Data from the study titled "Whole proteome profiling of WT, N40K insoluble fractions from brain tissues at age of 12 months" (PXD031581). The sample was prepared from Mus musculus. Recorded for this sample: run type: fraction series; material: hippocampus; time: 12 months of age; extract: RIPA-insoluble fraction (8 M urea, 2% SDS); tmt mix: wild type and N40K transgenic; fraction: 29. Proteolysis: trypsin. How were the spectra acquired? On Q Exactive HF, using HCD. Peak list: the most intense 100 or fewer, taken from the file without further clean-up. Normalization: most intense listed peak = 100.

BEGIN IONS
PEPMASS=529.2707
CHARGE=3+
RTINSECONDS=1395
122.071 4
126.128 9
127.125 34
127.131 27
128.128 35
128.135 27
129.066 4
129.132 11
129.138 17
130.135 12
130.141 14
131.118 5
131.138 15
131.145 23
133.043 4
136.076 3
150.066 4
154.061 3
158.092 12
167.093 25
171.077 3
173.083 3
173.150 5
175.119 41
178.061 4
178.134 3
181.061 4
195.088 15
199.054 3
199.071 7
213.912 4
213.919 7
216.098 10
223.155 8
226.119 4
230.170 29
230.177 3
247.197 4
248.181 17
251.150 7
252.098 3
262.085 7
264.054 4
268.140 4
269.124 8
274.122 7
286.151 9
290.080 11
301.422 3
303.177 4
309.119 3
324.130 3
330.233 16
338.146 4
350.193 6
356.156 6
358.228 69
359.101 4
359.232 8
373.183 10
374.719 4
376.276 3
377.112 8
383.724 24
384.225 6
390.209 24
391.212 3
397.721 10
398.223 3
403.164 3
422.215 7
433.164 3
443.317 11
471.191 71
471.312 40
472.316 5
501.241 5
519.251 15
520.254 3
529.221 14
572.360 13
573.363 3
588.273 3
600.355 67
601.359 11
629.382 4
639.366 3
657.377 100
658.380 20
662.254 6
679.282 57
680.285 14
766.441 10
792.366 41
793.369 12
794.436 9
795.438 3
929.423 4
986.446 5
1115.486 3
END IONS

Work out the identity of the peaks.
175.119 y1+ +R | 303.177 y2+ +Q | 390.209 y3+ +S | 519.251 y4+ +E | 679.282 y5+ +C[Carbamidomethyl] | 792.366 y6+ +L | 929.423 y7+ +H | 986.446 y8+ +G | 1115.486 y9+ +E | 358.228 b1+ +[TMT6plex]-Q | 471.312 b2+ +L | 600.355 b3+ +E | 657.377 b4+ +G | 794.436 b5+ +H | 397.721 b5++ | 158.092 y1-NH3+ | 286.151 y2-NH3+ | 373.183 y3-NH3+ | 501.241 y4-H2O+ | 662.254 y5-NH3+ | 639.366 b4-H2O+ | 330.233 a1+ | 443.317 a2+ | 572.360 a3+ | 629.382 a4+ | 766.441 a5+ | 167.093 int(GH-CO) | 195.088 int(GH) | 216.098 int(SQ) | 223.155 int(HL-CO) | 251.150 int(HL) | 262.085 int(C[Carbamidomethyl]E-CO) | 274.122 int(LC[Carbamidomethyl]) | 290.080 int(C[Carbamidomethyl]E) | 324.130 int(EGH) | 359.101 int(C[Carbamidomethyl]ES-H2O) | 377.112 int(C[Carbamidomethyl]ES) | 403.164 int(LC[Carbamidomethyl]E) | 133.043 immonium C(cam) | 230.170 whole tag | 126.128 tag reporter | 127.125 tag reporter | 127.131 tag reporter | 128.128 tag reporter | 128.135 tag reporter | 129.132 tag reporter | 129.138 tag reporter | 130.135 tag reporter | 130.141 tag reporter | 131.138 tag reporter | 131.145 tag reporter | 359.232 b1+ 13C | 391.212 y3+ 13C | 398.223 b5++ 13C | 472.316 b2+ 13C | 520.254 y4+ 13C | 573.363 a3+ 13C | 601.359 b3+ 13C | 658.380 b4+ 13C | 680.285 y5+ 13C | 793.369 y6+ 13C | 795.438 b5+ 13C

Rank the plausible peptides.
[TMT6plex]-QLEGHLC[Carbamidomethyl]ESQR
Est. probability: 0.99

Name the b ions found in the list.
b1, b2, b3, b4 and b5.

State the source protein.
Ciliary rootlet coiled-coil protein 2 (Crocc2, F6XLV1), residues 1255 to 1265.

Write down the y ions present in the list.
y1, y2, y3, y4, y5, y6, y7, y8 and y9.

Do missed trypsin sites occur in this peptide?
None present.